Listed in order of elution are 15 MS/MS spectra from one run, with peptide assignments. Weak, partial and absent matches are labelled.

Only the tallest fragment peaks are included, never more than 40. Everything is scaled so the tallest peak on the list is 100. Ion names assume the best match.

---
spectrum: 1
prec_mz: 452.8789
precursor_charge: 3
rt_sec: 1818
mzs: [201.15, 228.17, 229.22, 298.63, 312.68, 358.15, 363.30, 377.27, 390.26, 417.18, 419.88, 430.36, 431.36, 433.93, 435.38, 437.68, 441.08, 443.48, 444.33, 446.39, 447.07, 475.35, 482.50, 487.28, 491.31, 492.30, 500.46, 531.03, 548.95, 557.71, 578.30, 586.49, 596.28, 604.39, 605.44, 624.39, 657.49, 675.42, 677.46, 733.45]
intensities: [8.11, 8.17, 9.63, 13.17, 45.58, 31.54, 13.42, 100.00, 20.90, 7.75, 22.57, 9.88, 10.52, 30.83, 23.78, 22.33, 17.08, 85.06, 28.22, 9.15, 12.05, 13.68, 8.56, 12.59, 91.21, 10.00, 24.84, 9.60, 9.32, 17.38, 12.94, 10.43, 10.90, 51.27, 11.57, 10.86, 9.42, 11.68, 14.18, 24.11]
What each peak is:
390.26	y3 +SQR
491.31	y4 +T
604.39	y5 +I
733.45	y6 +E
500.46	y8++ +EH
548.95	y9++ +D(-18.01)
358.15	b3 +M(+15.99)LD(-18.01)
487.28	b4 +E
624.39	b5 +H
312.68	b5++
377.27	b6++ +E
433.93	b7++ +I
475.35	b8-H2O++
447.07	precursor-H2O+++
492.30	y4 M+1
ID: M(+15.99)LD(-18.01)EHEITSQR, probability 80%; or M(+15.99)LDE(-18.01)HEITSQR, probability 5%
Too few site-determining ions to place the modification firmly.

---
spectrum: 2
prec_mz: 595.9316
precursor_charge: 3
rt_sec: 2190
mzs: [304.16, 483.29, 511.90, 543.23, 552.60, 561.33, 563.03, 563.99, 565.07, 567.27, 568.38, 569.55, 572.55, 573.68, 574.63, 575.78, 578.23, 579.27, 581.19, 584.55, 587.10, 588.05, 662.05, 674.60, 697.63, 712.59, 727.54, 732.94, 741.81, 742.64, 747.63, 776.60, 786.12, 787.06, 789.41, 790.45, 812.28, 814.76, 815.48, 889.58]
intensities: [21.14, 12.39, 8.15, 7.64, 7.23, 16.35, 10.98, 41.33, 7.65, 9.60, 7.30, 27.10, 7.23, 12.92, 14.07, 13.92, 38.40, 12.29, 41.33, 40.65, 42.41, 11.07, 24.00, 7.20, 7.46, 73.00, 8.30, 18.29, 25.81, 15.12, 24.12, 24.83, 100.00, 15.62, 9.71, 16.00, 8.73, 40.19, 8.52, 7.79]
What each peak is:
304.16	y2 +ER
511.90	y8++
569.55	y9++ +D
662.05	y11++ +NA
712.59	y12++ +T
786.12	y13++ +F
814.76	y14++ +G
543.23	y14+++
578.23	b5
741.81	b13++
732.94	b13-H2O++
579.27	b5 M+1
ID: (+57.02)-TGFTNADELSHHDER, probability 80%

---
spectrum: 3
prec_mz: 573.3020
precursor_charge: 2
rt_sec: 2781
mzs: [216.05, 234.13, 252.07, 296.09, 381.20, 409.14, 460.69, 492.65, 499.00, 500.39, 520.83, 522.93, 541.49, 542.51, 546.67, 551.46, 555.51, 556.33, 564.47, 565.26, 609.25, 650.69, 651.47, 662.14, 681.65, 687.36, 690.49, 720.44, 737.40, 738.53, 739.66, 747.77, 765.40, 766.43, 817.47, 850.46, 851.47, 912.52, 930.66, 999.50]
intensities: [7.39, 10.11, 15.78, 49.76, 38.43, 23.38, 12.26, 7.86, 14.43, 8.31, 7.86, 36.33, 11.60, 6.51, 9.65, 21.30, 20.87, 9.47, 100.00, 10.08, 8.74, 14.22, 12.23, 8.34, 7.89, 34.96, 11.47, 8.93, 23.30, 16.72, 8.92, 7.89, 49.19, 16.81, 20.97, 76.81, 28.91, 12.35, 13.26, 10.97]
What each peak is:
234.13	y2 +SK
609.25	y5 +LDF
737.40	y6 +Q
850.46	y7 +I
522.93	y8++ +H(+57.02)
296.09	b2 +TH(+57.02)
409.14	b3 +I
765.40	b6 +QLD
912.52	b7 +F
999.50	b8 +S
500.39	b8++
216.05	y2-H2O
720.44	y6-NH3
381.20	y3 or a3
564.47	precursor-H2O++
766.43	b6 M+1
851.47	y7 M+1
ID: TH(+57.02)IQLDFSK, probability 60%; or (+57.02)-THIQLDFSK, probability 10%
Too few site-determining ions to place the modification firmly.

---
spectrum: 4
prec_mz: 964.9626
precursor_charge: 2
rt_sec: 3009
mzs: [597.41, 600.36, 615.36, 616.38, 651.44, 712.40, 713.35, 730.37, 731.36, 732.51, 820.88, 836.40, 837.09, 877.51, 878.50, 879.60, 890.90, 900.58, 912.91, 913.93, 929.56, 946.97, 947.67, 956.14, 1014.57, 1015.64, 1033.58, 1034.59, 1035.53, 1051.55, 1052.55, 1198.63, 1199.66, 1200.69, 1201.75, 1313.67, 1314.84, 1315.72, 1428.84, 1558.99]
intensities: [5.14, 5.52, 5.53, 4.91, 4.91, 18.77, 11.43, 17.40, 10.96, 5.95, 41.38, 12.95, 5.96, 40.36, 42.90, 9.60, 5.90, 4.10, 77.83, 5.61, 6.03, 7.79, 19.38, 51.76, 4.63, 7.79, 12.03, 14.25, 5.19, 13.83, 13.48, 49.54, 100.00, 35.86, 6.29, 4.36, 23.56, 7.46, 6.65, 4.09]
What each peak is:
878.50	y7
1015.64	y8 +H
1199.66	y10 +PS
600.36	y10++
1314.84	y11 +D
836.40	y14++ +IED
900.58	y15++ +K
615.36	b5
730.37	b6 +D
1051.55	b9 +PSH
877.51	b15++
597.41	b5-H2O
712.40	b6-H2O
1033.58	b9-H2O
1034.59	b9-NH3
956.14	precursor-H2O++
879.60	y7 M+1
1035.53	b9-NH3 M+1
1200.69	y10 M+1
1315.72	y11 M+1
ID: EKIEDDPSHPEYIVTR(+0.98), probability 50%

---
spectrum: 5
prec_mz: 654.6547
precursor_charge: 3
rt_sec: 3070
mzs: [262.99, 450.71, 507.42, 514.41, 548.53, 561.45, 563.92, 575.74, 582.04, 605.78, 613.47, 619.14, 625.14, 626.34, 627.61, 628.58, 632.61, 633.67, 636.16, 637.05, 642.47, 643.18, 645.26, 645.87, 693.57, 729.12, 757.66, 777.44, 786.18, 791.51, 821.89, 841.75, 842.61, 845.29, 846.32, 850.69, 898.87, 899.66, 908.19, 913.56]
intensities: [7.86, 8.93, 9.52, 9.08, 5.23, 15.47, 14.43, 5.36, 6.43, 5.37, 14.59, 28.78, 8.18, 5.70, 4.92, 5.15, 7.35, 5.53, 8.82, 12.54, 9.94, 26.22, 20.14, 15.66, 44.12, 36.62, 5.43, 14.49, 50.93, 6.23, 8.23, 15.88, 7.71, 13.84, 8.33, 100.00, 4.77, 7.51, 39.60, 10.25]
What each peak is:
514.41	y4
450.71	y7++ +RDD
507.42	y8++ +I
563.92	y9++ +I
613.47	y10++ +V
693.57	y11++ +C(+57.02)
729.12	y12++ +A
786.18	y13++ +N
850.69	y14++ +E
908.19	y15++ +D
605.78	y15+++
262.99	b2 +FD
ID: FDENAC(+57.02)VIIRDDK(+57.02)GPR, probability 60%; or FDENAC(+57.02)VIIRDD(+57.02)KGPR, probability 5%; or FDENAC(+57.02)VIIRD(+57.02)DKGPR, probability 5%
Too few site-determining ions to place the modification firmly.

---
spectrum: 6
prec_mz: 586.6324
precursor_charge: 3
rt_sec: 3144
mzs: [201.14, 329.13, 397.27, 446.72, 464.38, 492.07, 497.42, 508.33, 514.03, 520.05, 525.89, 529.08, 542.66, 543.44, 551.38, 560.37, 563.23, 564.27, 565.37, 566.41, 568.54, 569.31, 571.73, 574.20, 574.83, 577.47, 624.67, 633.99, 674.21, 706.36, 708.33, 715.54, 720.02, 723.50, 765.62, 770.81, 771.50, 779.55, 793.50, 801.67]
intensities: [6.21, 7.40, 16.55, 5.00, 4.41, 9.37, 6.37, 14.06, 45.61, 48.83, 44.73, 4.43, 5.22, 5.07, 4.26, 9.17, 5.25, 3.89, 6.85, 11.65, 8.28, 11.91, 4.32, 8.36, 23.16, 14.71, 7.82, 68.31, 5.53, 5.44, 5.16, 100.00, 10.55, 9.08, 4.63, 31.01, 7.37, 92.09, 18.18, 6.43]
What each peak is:
793.50	y6
397.27	y6++
446.72	y7++ +V
497.42	y8++ +T
525.89	y9++ +G
633.99	y11++ +SE
715.54	y12++ +Y
779.55	y13++ +Q
520.05	y13+++
201.14	b2 +AE
329.13	b3 +Q
492.07	b4 +Y
708.33	b6 +SE
565.37	y4-H2O
566.41	y4-NH3
ID: AEQYSEGTVPLH(+57.02)TLR, probability 70%

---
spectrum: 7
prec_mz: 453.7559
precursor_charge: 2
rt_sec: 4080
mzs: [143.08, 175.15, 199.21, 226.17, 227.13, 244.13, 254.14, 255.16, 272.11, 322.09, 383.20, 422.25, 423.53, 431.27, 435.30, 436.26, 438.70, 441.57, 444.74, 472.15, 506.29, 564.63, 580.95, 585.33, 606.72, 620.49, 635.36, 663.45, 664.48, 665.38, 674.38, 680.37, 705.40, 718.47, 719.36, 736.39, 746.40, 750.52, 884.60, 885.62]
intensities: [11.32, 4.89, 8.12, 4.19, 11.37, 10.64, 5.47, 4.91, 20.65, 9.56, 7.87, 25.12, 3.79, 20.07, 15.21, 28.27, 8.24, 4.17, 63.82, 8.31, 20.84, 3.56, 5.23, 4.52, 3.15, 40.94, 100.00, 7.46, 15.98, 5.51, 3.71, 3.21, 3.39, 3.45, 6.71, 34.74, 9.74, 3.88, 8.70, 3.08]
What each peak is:
175.15	y1 +R
322.09	y2 +F
435.30	y3 +I
506.29	y4 +A
635.36	y5 +E
736.39	y6 +T
272.11	b2 +(+57.02)-IT
472.15	b4 +EA
585.33	b5 +I
718.47	y6-H2O
719.36	y6-NH3
254.14	b2-H2O
383.20	b3-H2O
143.08	a1
244.13	a2
444.74	precursor-H2O++
ID: (+57.02)-ITEAIFR, probability 80%

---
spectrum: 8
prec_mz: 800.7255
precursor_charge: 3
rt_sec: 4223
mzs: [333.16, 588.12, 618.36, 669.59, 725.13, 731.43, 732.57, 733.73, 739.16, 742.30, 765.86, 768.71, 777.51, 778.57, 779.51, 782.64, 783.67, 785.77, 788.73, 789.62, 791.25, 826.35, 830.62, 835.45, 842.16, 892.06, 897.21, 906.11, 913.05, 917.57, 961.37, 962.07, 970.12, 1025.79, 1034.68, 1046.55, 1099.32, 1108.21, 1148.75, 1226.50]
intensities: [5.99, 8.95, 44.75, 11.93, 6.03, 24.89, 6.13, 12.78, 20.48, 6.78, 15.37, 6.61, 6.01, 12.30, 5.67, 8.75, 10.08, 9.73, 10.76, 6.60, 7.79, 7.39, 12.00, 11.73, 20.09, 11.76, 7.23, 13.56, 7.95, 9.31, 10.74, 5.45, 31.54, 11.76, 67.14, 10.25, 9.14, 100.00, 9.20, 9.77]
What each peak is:
618.36	y6
731.43	y7 +I
830.62	y8 +V
917.57	y9 +S
1046.55	y10 +E
588.12	y11++ +K
669.59	y12++ +Y
842.16	y15++ +SEE
906.11	y16++ +Q
970.12	y17++ +Q
1034.68	y18++ +E
1108.21	y19++ +F
739.16	y19+++
333.16	b3 +NAF
1226.50	b10
742.30	b12++ +KE
785.77	b13++ +S
835.45	b14++ +V
892.06	b15++ +I
725.13	y13-H2O++
897.21	y16-H2O++
826.35	b14-H2O++
732.57	y7 M+1
ID: NAFEQQSEEYKESVIPSSVTK, probability 99%

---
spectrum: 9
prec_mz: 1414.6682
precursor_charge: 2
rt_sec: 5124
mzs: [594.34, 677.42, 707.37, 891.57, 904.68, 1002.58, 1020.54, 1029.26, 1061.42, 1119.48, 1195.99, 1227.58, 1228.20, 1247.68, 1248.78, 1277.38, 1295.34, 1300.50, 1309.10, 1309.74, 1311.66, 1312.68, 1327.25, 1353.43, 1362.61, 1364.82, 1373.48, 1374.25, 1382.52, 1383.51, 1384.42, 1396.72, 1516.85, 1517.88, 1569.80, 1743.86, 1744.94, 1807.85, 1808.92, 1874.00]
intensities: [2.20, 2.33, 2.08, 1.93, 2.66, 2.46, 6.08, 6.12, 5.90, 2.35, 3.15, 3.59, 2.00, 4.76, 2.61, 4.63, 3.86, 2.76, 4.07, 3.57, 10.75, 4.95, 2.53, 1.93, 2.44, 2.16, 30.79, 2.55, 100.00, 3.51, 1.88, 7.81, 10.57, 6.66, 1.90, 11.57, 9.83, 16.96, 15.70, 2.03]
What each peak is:
677.42	y5
1311.66	y10
1807.85	y14
904.68	y14++
1227.58	y20++
1309.10	y21++ +Y
707.37	b6
891.57	b8 +AL
1020.54	b9 +E
1516.85	b13
1327.25	b22++
1002.58	b9-H2O
1312.68	y10 M+1
1517.88	b13 M+1
1808.92	y14 M+1
ID: LPYAFDALEPHFDKETM(+15.99)EIHHDR at M+1, probability 85%

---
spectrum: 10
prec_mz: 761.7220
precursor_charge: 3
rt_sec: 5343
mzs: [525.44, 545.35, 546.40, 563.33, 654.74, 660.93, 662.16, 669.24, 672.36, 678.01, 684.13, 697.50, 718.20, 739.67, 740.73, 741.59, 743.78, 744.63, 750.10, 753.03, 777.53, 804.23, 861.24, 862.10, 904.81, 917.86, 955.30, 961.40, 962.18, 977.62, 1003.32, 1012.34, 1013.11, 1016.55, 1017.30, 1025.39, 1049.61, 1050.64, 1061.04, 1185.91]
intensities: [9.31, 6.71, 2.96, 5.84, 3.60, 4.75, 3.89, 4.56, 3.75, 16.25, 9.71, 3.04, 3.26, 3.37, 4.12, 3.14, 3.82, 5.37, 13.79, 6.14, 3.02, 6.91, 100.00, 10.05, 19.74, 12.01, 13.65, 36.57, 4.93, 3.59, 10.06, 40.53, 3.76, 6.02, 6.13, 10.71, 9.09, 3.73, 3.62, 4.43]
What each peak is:
684.13	y5
1049.61	y9
525.44	y9++
861.24	y15++
904.81	y16++ +S
955.30	y17++ +T
1012.34	y18++ +N
563.33	b5
545.35	b5-H2O
546.40	b5-H2O M+1
1050.64	y9 M+1
ID: LFNTSPVFSQIPGPNH(+57.02)VESR, probability 30%; or LFNTSPVFSQIPGPNHVE(+57.02)SR, probability 5%
Too few site-determining ions to place the modification firmly.

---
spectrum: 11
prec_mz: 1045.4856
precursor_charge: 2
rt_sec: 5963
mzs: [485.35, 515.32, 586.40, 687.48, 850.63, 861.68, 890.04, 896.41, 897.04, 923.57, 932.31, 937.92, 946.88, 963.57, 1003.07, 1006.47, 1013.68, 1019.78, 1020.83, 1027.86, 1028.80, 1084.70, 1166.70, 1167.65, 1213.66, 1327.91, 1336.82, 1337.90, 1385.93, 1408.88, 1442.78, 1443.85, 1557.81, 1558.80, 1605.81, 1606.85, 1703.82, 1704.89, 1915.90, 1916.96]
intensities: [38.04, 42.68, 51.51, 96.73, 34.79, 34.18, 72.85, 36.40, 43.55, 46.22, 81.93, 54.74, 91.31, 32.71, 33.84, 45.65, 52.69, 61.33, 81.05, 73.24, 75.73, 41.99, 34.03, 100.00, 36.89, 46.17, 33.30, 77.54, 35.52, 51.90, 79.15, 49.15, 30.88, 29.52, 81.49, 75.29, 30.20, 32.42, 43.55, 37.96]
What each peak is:
515.32	y4
586.40	y5 +A
687.48	y6 +T
850.63	y7 +Y
1084.70	y9 +M(+15.99)S
1213.66	y10 +E
1442.78	y12 +DN
1605.81	y13 +Y
896.41	y14++ +W
932.31	y15++ +A
485.35	b4
1006.47	b8
1703.82	b14
1915.90	b16 +LV
1443.85	y12 M+1
1606.85	y13 M+1
1704.89	b14 M+1
1916.96	b16 M+1
ID: (+57.02)-VAAWYDNEM(+15.99)SYTAQLVR, probability 65%

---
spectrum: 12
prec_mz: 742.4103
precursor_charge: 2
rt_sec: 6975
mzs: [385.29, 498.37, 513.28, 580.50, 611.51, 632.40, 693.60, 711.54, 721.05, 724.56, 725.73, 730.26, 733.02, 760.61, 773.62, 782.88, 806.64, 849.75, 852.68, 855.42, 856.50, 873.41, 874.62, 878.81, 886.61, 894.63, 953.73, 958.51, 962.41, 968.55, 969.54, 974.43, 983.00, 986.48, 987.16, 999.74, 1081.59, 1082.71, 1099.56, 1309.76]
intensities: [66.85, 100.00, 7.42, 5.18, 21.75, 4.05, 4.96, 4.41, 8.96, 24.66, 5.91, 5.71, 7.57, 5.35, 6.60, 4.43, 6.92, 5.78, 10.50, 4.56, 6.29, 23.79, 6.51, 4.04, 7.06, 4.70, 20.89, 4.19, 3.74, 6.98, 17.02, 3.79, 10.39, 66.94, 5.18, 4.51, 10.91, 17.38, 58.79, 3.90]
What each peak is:
385.29	y3 +PIR
498.37	y4 +L
611.51	y5 +I
724.56	y6 +L
852.68	y7 +Q
953.73	y8 +T
632.40	b6
873.41	b8 +QL
986.48	b9 +I
1099.56	b10 +L
1309.76	b12 +PI
513.28	b5-H2O
855.42	b8-H2O
856.50	b8-NH3
968.55	b9-H2O
969.54	b9-NH3
1081.59	b10-H2O
1082.71	b10-NH3
958.51	a9
725.73	y6 M+1
ID: (+57.02)-GDDSVTQLILPIR, probability 50%; or GD(+57.02)DSVTQLILPIR, probability 5%; or GDD(+57.02)SVTQLILPIR, probability 5%
Too few site-determining ions to place the modification firmly.

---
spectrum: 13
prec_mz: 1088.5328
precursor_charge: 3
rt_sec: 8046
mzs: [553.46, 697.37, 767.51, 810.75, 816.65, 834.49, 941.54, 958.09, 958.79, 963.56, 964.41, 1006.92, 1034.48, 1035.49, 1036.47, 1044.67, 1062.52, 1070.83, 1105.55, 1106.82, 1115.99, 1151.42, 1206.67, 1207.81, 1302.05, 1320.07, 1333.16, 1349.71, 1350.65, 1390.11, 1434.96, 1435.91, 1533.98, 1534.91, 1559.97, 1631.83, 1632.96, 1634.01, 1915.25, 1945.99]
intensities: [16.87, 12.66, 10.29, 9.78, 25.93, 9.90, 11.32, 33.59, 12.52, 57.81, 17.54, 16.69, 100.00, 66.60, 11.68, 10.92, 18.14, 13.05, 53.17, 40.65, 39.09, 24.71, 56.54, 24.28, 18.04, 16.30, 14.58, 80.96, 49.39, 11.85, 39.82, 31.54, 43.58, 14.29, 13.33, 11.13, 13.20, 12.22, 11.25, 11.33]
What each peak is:
1105.55	y9
553.46	y9++
1206.67	y10 +T
1320.07	y11 +I
1434.96	y12 +D
1533.98	y13 +V
767.51	y13++
1632.96	y14 +V
1915.25	y17 +PNA
958.09	y17++
1115.99	y20++ +PSM
1151.42	y21++ +A
1333.16	y24++ +SFE
834.49	b7
963.56	b8 +E
1034.48	b9 +A
1349.71	b12 +PSM
1631.83	b15 +PNA
816.65	b15++
1106.82	y20-H2O++
964.41	b8 M+1
1035.49	b9 M+1
1207.81	y10 M+1
1350.65	b12 M+1
1435.91	y12 M+1
1534.91	y13 M+1
1634.01	y14 M+1
ID: M(+15.99)LED(-18.01)LSFEAPSMPNAVVDITPQYVDDKLK, probability 15%; or M(+15.99)LE(-18.01)DLSFEAPSMPNAVVDITPQYVDDKLK, probability 15%; or M(+15.99)LEDLSFE(-18.01)APSMPNAVVDITPQYVDDKLK, probability 5%; or M(+15.99)LEDLS(-18.01)FEAPSMPNAVVDITPQYVDDKLK, probability 5%
Too few site-determining ions to place the modification firmly.

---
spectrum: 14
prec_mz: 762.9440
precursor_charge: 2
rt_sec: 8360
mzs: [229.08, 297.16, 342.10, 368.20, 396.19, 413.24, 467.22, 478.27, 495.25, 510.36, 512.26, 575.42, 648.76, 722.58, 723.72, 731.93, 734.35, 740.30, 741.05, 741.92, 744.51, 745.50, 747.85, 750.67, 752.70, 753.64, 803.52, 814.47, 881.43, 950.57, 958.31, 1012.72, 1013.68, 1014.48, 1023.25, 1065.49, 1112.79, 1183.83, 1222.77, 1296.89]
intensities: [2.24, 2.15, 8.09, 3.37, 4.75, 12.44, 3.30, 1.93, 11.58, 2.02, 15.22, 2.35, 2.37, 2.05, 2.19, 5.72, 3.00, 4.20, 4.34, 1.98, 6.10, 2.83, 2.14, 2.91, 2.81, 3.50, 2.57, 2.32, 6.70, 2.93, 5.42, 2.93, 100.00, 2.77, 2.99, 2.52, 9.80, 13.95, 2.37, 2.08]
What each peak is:
478.27	y4
575.42	y5 +P
803.52	y7 +DL
1013.68	y9 +PL
1112.79	y10 +V
1183.83	y11 +A
1296.89	y12 +I
229.08	b2 +(+57.02)-GN
342.10	b3 +I
413.24	b4 +A
512.26	b5 +V
722.58	b7 +PL
950.57	b9 +DL
396.19	b4-NH3
495.25	b5-NH3
1014.48	y9 M+1
ID: (+57.02)-GNIAVPLDLPALFK, probability 65%

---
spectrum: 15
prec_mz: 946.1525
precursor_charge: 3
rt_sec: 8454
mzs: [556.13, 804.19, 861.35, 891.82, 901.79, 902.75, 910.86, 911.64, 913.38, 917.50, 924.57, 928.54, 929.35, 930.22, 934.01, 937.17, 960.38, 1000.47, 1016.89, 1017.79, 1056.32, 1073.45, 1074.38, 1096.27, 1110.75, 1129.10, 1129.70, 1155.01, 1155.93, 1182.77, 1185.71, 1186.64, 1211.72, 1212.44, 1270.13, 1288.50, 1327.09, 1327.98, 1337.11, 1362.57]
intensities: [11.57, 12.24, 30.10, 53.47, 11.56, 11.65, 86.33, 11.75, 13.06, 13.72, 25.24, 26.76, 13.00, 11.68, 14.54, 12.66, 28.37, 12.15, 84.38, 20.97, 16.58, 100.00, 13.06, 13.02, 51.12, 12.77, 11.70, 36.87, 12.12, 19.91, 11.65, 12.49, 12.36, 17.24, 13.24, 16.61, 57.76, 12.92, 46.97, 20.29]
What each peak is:
804.19	y13++
861.35	y14++ +N
910.86	y15++ +V
960.38	y16++ +V
1016.89	y17++ +L
1073.45	y18++ +L
1155.01	y19++ +Y
1211.72	y20++ +N
1327.09	y22++ +DD
1362.57	y23++ +A
917.50	y7-H2O
ID: LADDNYLLVVNAANTEK(+57.02)DFNWILK, probability 20%; or LADDNYLLVVNAANTE(+57.02)KDFNWILK, probability 10%; or LADDNYLLVVNAANTEKD(+57.02)FNWILK, probability 5%
Too few site-determining ions to place the modification firmly.

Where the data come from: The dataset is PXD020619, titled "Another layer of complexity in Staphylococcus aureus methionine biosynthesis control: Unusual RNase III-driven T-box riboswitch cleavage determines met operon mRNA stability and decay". The sample derives from Staphylococcus aureus subsp. aureus str. Newman. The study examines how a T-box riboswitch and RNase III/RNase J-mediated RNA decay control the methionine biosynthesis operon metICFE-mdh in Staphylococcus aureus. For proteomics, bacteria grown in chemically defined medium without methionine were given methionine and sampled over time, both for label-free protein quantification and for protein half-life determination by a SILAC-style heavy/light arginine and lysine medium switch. Conditions of this sample: strain: Newman; material: cells; medium: chemically defined medium without methionine; treatment: methionine addition after methionine deprivation; dose: 10 mM methionine; time: 60 min after methionine addition; method: Orbitrap Elite, label-free. The enzyme used for digestion was trypsin. Fragmentation: CID. Fragment m/z values are accurate only to about 0.5.